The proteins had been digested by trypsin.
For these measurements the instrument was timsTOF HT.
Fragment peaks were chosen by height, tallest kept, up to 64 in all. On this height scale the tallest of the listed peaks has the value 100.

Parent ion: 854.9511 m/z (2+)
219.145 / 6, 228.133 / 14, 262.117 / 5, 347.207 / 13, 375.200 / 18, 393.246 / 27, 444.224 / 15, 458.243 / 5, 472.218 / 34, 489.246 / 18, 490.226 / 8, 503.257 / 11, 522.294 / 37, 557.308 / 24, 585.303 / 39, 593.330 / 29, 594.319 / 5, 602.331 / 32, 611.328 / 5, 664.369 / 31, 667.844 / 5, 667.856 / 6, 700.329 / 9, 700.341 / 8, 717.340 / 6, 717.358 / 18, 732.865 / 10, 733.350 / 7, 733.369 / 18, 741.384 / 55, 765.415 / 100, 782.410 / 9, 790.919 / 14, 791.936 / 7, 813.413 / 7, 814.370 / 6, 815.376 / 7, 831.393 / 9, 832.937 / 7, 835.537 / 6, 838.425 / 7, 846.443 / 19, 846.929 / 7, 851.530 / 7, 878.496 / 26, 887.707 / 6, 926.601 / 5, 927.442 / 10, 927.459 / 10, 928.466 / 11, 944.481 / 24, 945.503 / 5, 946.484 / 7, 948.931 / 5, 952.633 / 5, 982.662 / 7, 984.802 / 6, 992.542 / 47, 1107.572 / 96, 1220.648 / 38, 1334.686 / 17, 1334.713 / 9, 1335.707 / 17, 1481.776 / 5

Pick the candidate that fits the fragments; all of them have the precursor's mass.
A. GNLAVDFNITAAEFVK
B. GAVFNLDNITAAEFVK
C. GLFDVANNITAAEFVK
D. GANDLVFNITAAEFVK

B: GAVFNLDNITAAEFVK.

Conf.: 99%
Marked peaks: [(393.246, "y3"), (522.294, "y4"), (593.330, "y5"), (664.369, "y6"), (765.415, "y7"), (878.496, "y8"), (992.542, "y9"), (1107.572, "y10"), (1220.648, "y11"), (1334.686, "y12"), (667.856, "y12^2"), (1481.776, "y13"), (741.384, "y13^2"), (790.919, "y14^2"), (228.133, "b3"), (375.200, "b4"), (489.246, "b5"), (602.331, "b6"), (717.358, "b7"), (831.393, "b8"), (944.481, "b9"), (732.865, "y13-17^2"), (782.410, "y14-17^2"), (472.218, "b5-17"), (585.303, "b6-17"), (700.329, "b7-17"), (814.370, "b8-17"), (927.459, "b9-17"), (347.207, "a4"), (846.443, "p-17^2"), (262.117, "internal-FN"), (733.369, "y13-17^2 iso1"), (928.466, "b9-17 iso1")]